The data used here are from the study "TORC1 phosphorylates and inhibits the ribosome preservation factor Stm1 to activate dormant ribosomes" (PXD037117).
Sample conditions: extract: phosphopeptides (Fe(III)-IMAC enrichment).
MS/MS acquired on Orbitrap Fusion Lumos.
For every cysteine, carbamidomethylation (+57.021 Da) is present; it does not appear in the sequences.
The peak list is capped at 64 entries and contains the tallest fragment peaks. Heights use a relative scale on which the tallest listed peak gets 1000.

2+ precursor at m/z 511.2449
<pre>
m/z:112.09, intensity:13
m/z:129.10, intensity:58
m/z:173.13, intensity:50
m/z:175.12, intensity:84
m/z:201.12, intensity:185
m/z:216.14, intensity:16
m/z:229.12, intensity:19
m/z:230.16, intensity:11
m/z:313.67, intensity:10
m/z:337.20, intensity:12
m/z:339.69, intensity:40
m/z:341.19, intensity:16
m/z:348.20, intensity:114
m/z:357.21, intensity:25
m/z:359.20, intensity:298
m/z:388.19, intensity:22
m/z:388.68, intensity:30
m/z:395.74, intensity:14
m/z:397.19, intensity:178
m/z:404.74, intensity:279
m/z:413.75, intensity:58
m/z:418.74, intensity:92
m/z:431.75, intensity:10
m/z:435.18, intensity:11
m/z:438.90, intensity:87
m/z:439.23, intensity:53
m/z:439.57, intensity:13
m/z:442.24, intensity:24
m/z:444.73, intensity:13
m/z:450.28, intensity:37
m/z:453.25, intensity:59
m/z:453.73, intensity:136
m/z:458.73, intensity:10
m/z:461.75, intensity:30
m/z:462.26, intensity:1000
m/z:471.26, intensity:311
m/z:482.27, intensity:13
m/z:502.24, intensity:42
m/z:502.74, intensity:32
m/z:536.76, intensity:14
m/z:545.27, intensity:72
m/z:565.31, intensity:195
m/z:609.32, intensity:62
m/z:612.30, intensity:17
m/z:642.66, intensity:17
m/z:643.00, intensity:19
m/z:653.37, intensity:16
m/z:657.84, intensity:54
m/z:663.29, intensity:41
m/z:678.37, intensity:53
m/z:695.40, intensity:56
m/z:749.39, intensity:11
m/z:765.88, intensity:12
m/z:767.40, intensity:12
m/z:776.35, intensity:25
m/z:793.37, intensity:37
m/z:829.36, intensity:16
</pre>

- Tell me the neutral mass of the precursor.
  1020.475 Da, calculated as (m/z − 1.00728) × 2.

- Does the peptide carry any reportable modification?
  Yes. Reportable: phosphorylation on T5.

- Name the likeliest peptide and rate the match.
  DIPRT[+79.9663]PSR
Confidence: 99%

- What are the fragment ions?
  175.12 y1, 359.20 y3, 793.37 y6, 397.19 y6^2+, 453.73 y7^2+, 229.12 b2, 482.27 b4, 663.29 b5, 341.19 y3-H2O, 442.24 y4-H3PO4, 695.40 y6-H3PO4, 776.35 y6-NH3, 348.20 y6-H3PO4^2+, 388.19 y6-H2O^2+, 388.68 y6-NH3^2+, 404.74 y7-H3PO4^2+, 444.73 y7-H2O^2+, 565.31 b5-H3PO4, 749.39 b7-H3PO4, 829.36 b7-H2O, 201.12 a2, 462.26 parent-H3PO4^2+, 502.24 parent-H2O^2+, 502.74 parent-NH3^2+, 435.18 int PRT[+79.9663], 112.09 imm(R-NH3)

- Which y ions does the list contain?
  y1, y3, y6 and y7.

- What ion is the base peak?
  Peak m/z 462.26 -> parent-H3PO4^2+: the whole peptide after loss of phosphoric acid.

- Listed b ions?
  b2, b4 and b5.

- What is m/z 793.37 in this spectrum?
  Ion y6 is the peak at m/z 793.37: the last 6 residues (PRTPSR), charge 1+.